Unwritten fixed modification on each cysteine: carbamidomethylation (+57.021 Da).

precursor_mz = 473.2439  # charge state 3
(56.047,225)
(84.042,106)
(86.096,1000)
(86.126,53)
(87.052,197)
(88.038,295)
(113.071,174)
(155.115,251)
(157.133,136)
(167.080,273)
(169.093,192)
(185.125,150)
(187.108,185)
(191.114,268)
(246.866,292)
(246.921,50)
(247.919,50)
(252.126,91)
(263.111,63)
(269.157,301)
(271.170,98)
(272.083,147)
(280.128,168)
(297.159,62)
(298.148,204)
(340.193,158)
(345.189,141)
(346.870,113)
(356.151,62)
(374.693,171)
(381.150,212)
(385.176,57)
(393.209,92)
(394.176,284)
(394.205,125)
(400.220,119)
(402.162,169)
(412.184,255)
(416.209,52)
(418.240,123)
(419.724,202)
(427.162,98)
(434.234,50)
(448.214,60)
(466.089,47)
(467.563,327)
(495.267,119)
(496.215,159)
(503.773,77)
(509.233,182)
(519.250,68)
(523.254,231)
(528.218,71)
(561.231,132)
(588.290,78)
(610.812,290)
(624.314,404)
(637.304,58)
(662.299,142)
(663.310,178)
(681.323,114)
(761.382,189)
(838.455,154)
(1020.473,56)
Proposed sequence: GGT[-18.0106]VDPATLNEHPK
Match probability: 70%
Alternatives: GGTVD[-18.0106]PATLNEHPK - 15%
Protein match: Cytochrome C oxidase subunit II (cbaB, I3R352)
Location: 41-54
Protein's organism: Haloferax mediterranei
Precursor neutral mass: 1416.710 Da
Fragment matches for the first candidate: 86.096 imm(L/I) | 624.314 y5 | 467.563 precursor-NH3+++ | 88.038 imm(D) | 610.812 y11++ | 394.176 b5-H2O | 191.114 y3++ | 412.184 b5 | 381.150 NEH internal | 419.724 y7++ | 509.233 b6 | 663.310 b8-H2O | 838.455 y7 | 400.220 ATLN internal | 681.323 b8 | 503.773 y9++ | 297.159 b4 | 385.176 DPAT internal | 1020.473 b11-NH3

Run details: Species: Haloferax mediterranei ATCC 33500. Conditions of this sample: strain: R-4 (ATCC 33500); material: membrane fraction (detergent micelles); genotype: wild type; treatment: anaerobic with 50 mM nitrate (denitrifying); time: 6 days anaerobic incubation; medium: 20% salt water with 0.5% yeast extract; extract: Triton X-100 solubilised membrane proteins; method: reversed-phase peptide LC, positive ESI QTOF, Auto MS/MS. The proteins had been digested by trypsin. Fragmentation was carried out by CID.